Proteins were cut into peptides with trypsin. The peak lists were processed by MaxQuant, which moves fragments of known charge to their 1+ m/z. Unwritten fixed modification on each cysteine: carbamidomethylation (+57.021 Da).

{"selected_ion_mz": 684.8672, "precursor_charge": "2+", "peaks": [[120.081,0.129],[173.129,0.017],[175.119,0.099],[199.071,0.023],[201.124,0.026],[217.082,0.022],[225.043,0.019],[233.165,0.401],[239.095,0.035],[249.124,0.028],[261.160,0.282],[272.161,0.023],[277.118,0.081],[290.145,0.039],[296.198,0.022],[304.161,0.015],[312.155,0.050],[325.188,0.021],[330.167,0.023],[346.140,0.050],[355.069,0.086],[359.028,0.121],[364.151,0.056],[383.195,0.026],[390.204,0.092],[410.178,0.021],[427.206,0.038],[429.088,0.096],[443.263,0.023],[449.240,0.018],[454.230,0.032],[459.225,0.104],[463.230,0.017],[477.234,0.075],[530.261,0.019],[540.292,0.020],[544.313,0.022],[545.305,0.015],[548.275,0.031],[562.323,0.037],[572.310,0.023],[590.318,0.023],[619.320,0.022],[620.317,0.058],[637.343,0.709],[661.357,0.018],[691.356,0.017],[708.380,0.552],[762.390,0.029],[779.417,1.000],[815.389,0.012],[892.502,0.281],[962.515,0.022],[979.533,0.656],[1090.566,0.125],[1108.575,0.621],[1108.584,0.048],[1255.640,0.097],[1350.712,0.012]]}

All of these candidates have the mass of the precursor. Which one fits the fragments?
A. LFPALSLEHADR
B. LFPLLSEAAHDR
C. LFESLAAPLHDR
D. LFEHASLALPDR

Option C, LFESLAAPLHDR. Ion matches (b and y): 6 for A, 7 for B, 16 for C and 8 for D.

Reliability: high
Peaks accounted for: {"779.417": "y7", "637.343": "y5", "979.533": "y9", "1108.575": "y10", "708.380": "y6", "233.165": "a2", "261.160": "b2", "892.502": "y8", "120.081": "imm(F)", "1090.566": "y10-H2O", "459.225": "b4-H2O", "175.119": "y1", "1255.640": "y11", "390.204": "b3", "277.118": "internal FE", "477.234": "b4", "620.317": "y5-NH3", "364.151": "internal FES", "312.155": "internal ESL-H2O", "346.140": "internal FES-H2O", "290.145": "y2", "427.206": "y3", "562.323": "a5", "762.390": "y7-NH3", "249.124": "internal FE-CO", "201.124": "internal SL", "572.310": "b5-H2O", "199.071": "internal ES-H2O", "590.318": "b5", "330.167": "internal ESL", "272.161": "internal SLA", "962.515": "y9-NH3", "217.082": "internal ES", "410.178": "y3-NH3", "540.292": "y4", "449.240": "a4", "661.357": "b6", "691.356": "y6-NH3", "463.230": "internal PLHD", "173.129": "internal SL-CO"}